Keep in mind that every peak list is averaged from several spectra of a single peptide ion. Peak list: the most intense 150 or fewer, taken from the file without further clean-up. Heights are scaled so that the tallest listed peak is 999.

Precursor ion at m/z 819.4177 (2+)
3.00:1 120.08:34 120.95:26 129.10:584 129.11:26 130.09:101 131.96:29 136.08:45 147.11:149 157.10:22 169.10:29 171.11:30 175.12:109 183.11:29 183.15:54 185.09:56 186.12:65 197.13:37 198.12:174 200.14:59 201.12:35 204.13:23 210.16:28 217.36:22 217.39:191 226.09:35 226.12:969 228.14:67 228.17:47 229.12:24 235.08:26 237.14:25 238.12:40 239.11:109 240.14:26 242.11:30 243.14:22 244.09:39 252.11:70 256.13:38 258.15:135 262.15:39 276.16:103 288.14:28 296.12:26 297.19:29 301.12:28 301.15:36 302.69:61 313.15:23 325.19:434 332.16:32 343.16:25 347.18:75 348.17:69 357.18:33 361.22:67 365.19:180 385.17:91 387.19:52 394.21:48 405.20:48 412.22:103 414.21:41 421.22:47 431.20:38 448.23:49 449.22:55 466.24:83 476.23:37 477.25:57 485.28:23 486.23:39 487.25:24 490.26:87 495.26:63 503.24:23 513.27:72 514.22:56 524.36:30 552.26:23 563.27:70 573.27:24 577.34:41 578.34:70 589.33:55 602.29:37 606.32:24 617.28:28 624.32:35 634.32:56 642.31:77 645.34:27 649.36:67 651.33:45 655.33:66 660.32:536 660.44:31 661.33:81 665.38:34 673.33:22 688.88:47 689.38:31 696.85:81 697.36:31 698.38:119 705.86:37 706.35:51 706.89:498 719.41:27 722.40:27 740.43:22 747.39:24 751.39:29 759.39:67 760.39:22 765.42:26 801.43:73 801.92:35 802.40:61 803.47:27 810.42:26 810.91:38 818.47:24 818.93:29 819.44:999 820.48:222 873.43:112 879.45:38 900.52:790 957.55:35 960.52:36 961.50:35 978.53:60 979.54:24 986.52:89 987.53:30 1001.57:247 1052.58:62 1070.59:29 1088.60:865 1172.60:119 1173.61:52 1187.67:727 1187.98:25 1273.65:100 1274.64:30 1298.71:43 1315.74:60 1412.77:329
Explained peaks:
147.11	y_1 +K
276.16	y_2 +E
405.20	y_3 +E
476.23	y_4 +A
563.27	y_5 +S
660.32	y_6 +P
759.39	y_7 +V
873.43	y_8 +N
986.52	y_9 +I
1172.60	y_10 +W
1273.65	y_11 +T
705.86	y_12(2+) +H
228.14	b_2 +LN
365.19	b_3 +H
466.24	b_4 +T
765.42	b_6 +WI
879.45	b_7 +N
978.53	b_8 +V
129.10	y_1-H2O
130.09	y_1-NH3
258.15	y_2-H2O
387.19	y_3-H2O
642.31	y_6-H2O
696.85	y_12-H2O(2+)
347.18	b_3-H2O
348.17	b_3-NH3
448.23	b_4-H2O
449.22	b_4-NH3
634.32	b_5-H2O
747.39	b_6-H2O
960.52	b_8-H2O
961.50	b_8-NH3
673.33	b_12-NH3(2+)
200.14	a_2
810.42	p-H2O(2+)
810.91	p-NH3(2+)
238.12	internal-PSA-H2O
256.13	internal-PSA
385.17	internal-PSAE
414.21	internal-WIN
514.22	internal-PSAEE
661.33	y_6 iso1
697.36	y_12-H2O(2+) iso1
706.35	y_12(2+) iso1
760.39	y_7 iso1
979.54	b_8 iso1
987.53	y_9 iso1
1173.61	y_10 iso1
1274.64	y_11 iso1
Peptide matches:
1. LNHTWINVPSAEEK (confidence 0.99)
Molecular formula: C73H112N20O23
Calculated monoisotopic mass: 1636.8209 Da
Cleavages seen: 12 of 13
Order not fixed by the main ion series: L1-N2

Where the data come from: The sample material stems from Escherichia coli. MS2 fragmentation method: HCD.